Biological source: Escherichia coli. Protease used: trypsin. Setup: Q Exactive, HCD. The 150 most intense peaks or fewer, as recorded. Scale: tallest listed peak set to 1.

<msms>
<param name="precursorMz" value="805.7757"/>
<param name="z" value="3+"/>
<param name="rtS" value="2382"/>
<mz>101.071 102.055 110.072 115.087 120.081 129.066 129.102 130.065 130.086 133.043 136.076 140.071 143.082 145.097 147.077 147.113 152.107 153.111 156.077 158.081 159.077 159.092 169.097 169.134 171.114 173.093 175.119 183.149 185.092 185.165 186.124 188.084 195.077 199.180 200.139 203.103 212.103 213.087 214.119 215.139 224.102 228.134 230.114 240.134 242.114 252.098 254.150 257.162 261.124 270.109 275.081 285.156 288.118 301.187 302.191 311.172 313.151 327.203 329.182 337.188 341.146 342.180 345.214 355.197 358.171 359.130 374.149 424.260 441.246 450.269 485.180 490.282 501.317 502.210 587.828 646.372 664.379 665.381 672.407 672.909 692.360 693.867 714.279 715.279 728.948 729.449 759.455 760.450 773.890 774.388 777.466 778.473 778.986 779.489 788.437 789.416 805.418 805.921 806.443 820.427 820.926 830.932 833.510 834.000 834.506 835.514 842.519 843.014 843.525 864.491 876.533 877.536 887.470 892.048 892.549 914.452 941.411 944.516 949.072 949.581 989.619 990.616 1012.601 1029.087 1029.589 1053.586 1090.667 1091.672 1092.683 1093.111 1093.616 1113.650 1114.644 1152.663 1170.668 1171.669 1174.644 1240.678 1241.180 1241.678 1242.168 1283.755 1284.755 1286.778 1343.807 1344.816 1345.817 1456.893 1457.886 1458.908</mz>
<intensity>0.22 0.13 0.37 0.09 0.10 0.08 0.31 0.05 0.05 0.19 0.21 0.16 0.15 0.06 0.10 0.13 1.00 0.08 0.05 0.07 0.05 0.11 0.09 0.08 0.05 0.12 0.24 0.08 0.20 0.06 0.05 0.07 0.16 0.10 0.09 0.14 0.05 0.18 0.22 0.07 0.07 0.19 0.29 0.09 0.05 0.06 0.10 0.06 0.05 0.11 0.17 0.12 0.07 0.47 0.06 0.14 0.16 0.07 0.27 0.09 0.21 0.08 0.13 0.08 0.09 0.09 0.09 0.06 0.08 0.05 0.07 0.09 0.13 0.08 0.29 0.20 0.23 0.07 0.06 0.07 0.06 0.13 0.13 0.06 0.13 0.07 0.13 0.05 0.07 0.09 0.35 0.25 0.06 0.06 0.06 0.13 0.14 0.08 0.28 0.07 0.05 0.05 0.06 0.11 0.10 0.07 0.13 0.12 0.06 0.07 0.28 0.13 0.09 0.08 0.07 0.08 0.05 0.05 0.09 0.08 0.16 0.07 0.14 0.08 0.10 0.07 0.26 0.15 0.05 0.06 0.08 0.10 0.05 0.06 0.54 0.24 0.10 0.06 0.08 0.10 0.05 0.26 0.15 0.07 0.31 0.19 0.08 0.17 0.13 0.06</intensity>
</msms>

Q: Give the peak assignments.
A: 147.113 -> y1, 345.214 -> y3, 501.317 -> y4, 664.379 -> y5, 777.466 -> y6, 876.533 -> y7, 989.619 -> y8, 1090.667 -> y9, 1286.778 -> y10, 1343.807 -> y11, 672.407 -> y11 2+, 1456.893 -> y12, 728.948 -> y12 2+, 842.519 -> y14 2+, 892.048 -> y15 2+, 949.072 -> y16 2+, 1029.087 -> y17 2+, 1093.111 -> y19 2+, 288.118 -> b3, 129.102 -> y1-H2O, 130.086 -> y1-NH3, 327.203 -> y3-H2O, 646.372 -> y5-H2O, 759.455 -> y6-H2O, 833.510 -> y14-H2O 2+, 834.000 -> y14-NH3 2+, 213.087 -> b2-H2O, 270.109 -> b3-H2O, 341.146 -> b4-H2O, 714.279 -> b7-H2O, 941.411 -> b9-H2O, 102.055 -> a1, 203.103 -> a2, 212.103 -> int TGA-H2O, 230.114 -> int TGA, 337.188 -> int GK[+68.0262]T-H2O, 342.180 -> int NVQ, 355.197 -> int GK[+68.0262]T, 374.149 -> int C[+57.0215]NV, 441.246 -> int NVQV, 502.210 -> int C[+57.0215]NVQ, 101.071 -> immonium Q, 133.043 -> immonium C(cam), 136.076 -> immonium Y, 665.381 -> y5 isotope, 672.909 -> y11 2+ isotope, 715.279 -> b7-H2O isotope, 729.449 -> y12 2+ isotope, 778.473 -> y6 isotope, 834.506 -> y14-NH3 2+ isotope, 843.014 -> y14 2+ isotope, 877.536 -> y7 isotope, 892.549 -> y15 2+ isotope, 949.581 -> y16 2+ isotope, 990.616 -> y8 isotope, 1029.589 -> y17 2+ isotope, 1091.672 -> y9 isotope, 1092.683 -> y9 2nd isotope, 1093.616 -> y19 2+ isotope, 1344.816 -> y11 isotope, 1345.817 -> y11 2nd isotope, 1457.886 -> y12 isotope

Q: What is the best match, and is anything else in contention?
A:
  ETGAC[+57.0215]NVQVIGK[+68.0262]TLVLYRPTK, 99%

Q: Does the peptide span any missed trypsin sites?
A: Count: 0.

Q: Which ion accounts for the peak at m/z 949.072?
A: Ion: y16 2+. m/z: 949.072. Corresponds to the last 16 residues (NVQVIGKTLVLYRPTK), charge 2+.